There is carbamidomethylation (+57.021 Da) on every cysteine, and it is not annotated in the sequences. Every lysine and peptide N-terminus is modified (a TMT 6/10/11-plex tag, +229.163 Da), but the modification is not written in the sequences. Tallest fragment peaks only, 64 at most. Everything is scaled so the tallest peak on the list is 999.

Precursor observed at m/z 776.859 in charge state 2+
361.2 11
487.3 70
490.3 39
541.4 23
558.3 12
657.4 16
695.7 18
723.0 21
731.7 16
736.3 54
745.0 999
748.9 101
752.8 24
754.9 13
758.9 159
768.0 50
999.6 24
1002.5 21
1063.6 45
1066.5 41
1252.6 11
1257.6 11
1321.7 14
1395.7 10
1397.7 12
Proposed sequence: AADVNM(ox)TDEEGR
P(correct): 90%
Other contenders: none in contention
Theoretical neutral mass: 1551.7038 Da
Cleavages seen: 5 of 11
Protein match: Acyl-CoA-binding domain-containing protein 6 (Acbd6, Q9D061)
Residues: 182-193
Species: Mus musculus
Ion assignments:
361.2  y3
487.3  b3
490.3  y4
768.0  prec-H2O++
1063.6  b8
1066.5  y9
1252.6  y11
1321.7  b10

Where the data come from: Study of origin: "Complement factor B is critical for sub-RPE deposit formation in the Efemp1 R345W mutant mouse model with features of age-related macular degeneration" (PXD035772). The origin of the sample is Mus musculus. The protease used was trypsin. For these measurements the instrument was Orbitrap Fusion Lumos and fragmentation was done by CID. MS2 resolution: low (0.5 m/z tolerance).